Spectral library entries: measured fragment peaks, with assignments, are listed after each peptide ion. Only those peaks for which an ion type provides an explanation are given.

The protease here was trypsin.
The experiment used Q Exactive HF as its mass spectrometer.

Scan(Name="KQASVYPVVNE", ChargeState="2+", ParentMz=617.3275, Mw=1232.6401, mz=np.array([87.056, 102.055, 136.076, 148.060, 169.133, 186.123, 197.128, 214.119, 240.133, 244.094, 245.076, 262.103, 296.196, 360.190, 361.171, 387.711, 514.299, 649.367, 659.349, 677.361, 873.481, 972.542]), height=np.array([14, 20, 31, 30, 35, 13, 36, 41, 12, 11, 61, 74, 15, 10, 10, 13, 25, 11, 13, 100, 48, 11]), assignment=["Imm-N", "Imm-E", "Imm-Y", "y1", "int PV-CO", "int VN-CO", "int PV", "int VN", "b2-NH3", "y2-H2O", "y2-NH3", "y2", "int PVV", "int VYP", "y3", "b7++", "b5", "a6", "b6-H2O", "b6", "b8", "b9"])
Estimated confidence: secure, 99%

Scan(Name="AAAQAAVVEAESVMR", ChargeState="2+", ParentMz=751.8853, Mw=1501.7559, mz=np.array([115.087, 143.081, 175.119, 200.103, 214.118, 242.150, 271.140, 325.150, 342.176, 396.185, 413.212, 484.248, 492.260, 621.300, 636.323, 692.338, 821.383, 920.449, 1019.517, 1090.555, 1161.593, 1289.642]), height=np.array([16, 44, 22, 50, 33, 8, 37, 26, 29, 20, 22, 15, 26, 13, 8, 38, 49, 100, 80, 96, 69, 7]), assignment=["a2", "b2", "y1", "int AQ", "b3", "int AAV", "int AAQ", "b4-NH3", "b4", "b5-NH3", "b5", "b6", "y4", "y5", "y12-H2O++", "y6", "y7", "y8", "y9", "y10", "y11", "y12"])
Estimated confidence: secure, 99%

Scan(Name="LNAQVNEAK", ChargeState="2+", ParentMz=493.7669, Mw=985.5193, mz=np.array([72.082, 84.045, 84.081, 86.097, 101.071, 129.102, 130.086, 147.113, 158.093, 186.087, 200.103, 200.139, 211.108, 214.118, 218.150, 228.134, 244.093, 297.119, 299.171, 314.145, 315.129, 329.182, 343.160, 347.193, 410.203, 414.200, 444.211, 461.235, 560.303, 671.338, 688.361, 759.402, 873.441]), height=np.array([4, 3, 8, 100, 6, 10, 4, 9, 4, 3, 8, 9, 13, 4, 15, 26, 6, 3, 14, 6, 5, 5, 3, 4, 3, 3, 4, 14, 19, 6, 5, 13, 4]), assignment=["Imm-V", "Imm-E-H2O", "Imm-K-NH3", "Imm-L/I", "Imm-Q", "y1-H2O", "y1-NH3", "y1", "int NA-CO", "int NA", "int AQ", "a2", "b2-NH3", "int VN", "y2", "b2", "int NE", "int NEA-H2O", "b3", "int NAQ", "int NEA", "y3-H2O", "int VNE", "y3", "b4-NH3", "int VNEA", "y4-NH3", "y4", "y5", "y6-NH3", "y6", "y7", "y8"])
Estimated confidence: secure, 99%

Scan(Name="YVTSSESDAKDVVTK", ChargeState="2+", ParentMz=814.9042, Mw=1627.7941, mz=np.array([129.102, 130.086, 136.076, 147.113, 171.076, 189.087, 201.122, 230.149, 235.144, 248.160, 263.139, 346.176, 347.229, 364.186, 446.297, 561.322, 589.796, 633.313, 683.835, 689.417, 743.421, 760.456, 875.477, 962.514, 1091.549, 1178.589, 1265.617, 1366.670]), height=np.array([11, 7, 60, 13, 10, 6, 6, 6, 100, 31, 42, 3, 10, 8, 7, 6, 8, 15, 21, 5, 18, 14, 7, 19, 9, 17, 15, 23]), assignment=["y1-H2O", "y1-NH3", "Imm-Y", "y1", "int TS-H2O", "int TS", "int VT", "y2-H2O", "a2", "y2", "b2", "b3-H2O", "y3", "b3", "y4", "y5", "y11++", "y12++", "y13++", "y6", "y7-NH3", "y7", "y8", "y9", "y10", "y11", "y12", "y13"])
Estimated confidence: secure, 99%

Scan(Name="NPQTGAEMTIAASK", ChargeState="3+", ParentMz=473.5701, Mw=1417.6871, mz=np.array([101.071, 102.055, 104.053, 129.102, 130.086, 147.112, 234.144, 305.182, 376.219, 489.301, 590.354, 698.311]), height=np.array([18, 33, 38, 100, 38, 89, 35, 27, 50, 19, 27, 16]), assignment=["Imm-Q", "Imm-E", "Imm-M", "y1-H2O", "y1-NH3", "y1", "y2", "y3", "y4", "y5", "y6", "b7"])
Estimated confidence: secure, 99%